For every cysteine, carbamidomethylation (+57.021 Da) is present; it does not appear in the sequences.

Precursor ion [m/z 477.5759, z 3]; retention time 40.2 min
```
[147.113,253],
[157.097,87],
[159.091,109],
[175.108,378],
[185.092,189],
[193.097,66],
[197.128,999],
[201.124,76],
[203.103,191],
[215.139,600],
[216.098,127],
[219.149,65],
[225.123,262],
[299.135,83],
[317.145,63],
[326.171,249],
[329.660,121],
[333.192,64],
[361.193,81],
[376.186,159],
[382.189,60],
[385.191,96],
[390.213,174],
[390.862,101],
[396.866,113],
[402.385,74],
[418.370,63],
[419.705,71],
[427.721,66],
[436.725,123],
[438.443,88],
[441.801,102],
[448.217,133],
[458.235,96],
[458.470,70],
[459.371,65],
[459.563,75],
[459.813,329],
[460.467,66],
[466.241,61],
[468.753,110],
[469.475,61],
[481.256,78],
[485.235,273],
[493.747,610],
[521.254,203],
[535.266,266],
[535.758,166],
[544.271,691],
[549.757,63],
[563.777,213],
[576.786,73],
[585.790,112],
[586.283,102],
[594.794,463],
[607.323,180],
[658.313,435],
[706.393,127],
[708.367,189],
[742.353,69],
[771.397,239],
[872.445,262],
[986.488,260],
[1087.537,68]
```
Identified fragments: 147.113 (y1+ +K), 333.192 (y2+ +W), 390.213 (y3+ +G), 521.254 (y4+ +M), 658.313 (y5+ +H), 329.660 (y5++), 771.397 (y6+ +L), 872.445 (y7+ +T), 436.725 (y7++), 986.488 (y8+ +N), 493.747 (y8++), 1087.537 (y9+ +T), 544.271 (y9++), 594.794 (y10++ +T), 396.866 (y10+++), 427.721 (y7-H2O++), 485.235 (y8-NH3++), 535.266 (y9-H2O++), 535.758 (y9-NH3++), 585.790 (y10-H2O++), 586.283 (y10-NH3++), 225.123 (b2-H2O+), 326.171 (b3-H2O+), 215.139 (a2+), 175.108 (internal TT-CO), 185.092 (internal TT-H2O), 203.103 (internal TT), 216.098 (internal TN), 299.135 (internal TTN-H2O), 317.145 (internal TTN), 382.189 (internal LHM), 466.241 (internal NTLH), 159.091 (W immonium)
Suggested sequence: EITTNTLHMGWK [almost certain]
Modifications: none; Monoisotopic mass: 1429.7024 Da; Mass error: +2.4 ppm; Bond coverage: 10 of 11; Source protein: Alveolin domain containing intermediate filament IMC7 (IMC7, S8GJM7); Taxon: Toxoplasma gondii; Order not shown by the fragments: E1-I2

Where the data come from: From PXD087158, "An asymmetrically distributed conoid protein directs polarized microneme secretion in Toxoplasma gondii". The sample comes from Toxoplasma gondii ME49. Proximity-labelling proteomics in Toxoplasma gondii to map protein neighbourhoods of the inner conoid. CF5-TurboID samples were compared with cytosolic TurboID controls, and N- and C-terminal ICAT TurboID fusions were compared with matching controls, with two to three biological replicates each. Experimental condition: extract: streptavidin enrichment of biotinylated proteins, in-gel tryptic digest. The proteins had been digested by trypsin.